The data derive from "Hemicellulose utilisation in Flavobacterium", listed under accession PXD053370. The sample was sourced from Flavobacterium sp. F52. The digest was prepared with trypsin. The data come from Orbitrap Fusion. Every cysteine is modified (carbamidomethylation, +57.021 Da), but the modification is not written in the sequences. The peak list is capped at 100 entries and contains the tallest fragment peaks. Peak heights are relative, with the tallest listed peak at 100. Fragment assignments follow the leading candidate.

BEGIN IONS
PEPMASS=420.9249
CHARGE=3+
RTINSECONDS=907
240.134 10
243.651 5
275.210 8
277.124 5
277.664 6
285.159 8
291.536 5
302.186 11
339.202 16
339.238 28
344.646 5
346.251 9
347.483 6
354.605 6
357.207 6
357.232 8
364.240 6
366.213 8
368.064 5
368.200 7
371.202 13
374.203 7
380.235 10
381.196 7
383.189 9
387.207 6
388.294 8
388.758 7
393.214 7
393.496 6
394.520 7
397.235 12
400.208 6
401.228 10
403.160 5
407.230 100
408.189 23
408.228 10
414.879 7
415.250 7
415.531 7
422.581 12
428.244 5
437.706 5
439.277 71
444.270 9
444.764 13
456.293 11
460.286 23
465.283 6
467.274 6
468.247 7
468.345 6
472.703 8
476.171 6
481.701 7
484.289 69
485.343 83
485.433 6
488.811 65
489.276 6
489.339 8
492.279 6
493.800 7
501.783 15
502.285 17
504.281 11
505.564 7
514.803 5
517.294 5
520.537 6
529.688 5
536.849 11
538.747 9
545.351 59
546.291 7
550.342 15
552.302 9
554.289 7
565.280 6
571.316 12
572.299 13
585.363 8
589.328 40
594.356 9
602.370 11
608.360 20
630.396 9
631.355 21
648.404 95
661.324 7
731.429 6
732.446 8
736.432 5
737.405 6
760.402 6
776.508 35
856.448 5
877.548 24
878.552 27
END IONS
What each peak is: 275.210 y2, 388.294 y3, 485.343 y4, 648.404 y5, 776.508 y6, 388.758 y6++, 877.548 y7, 439.277 y7++, 488.811 y8++, 545.351 y9++, 602.370 y10++, 285.159 b3, 380.235 y6-NH3++, 536.849 y9-NH3++, 366.213 b4-H2O, 468.247 b5-NH3, 856.448 b8-NH3, 428.244 b8-H2O++, 415.250 prec-NH3+++, 339.238 int. PIK, 374.203 int. YPI, 393.214 int. TKY, 492.279 int. VTKY, 878.552 y7 isotope
Proposed peptides:
1) GNLVTKYPIKK [high, 99%]
Modified residues: none; Calculated mass: 1259.7602 Da; Intensity explained: 41%; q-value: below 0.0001; Order taken from the database: none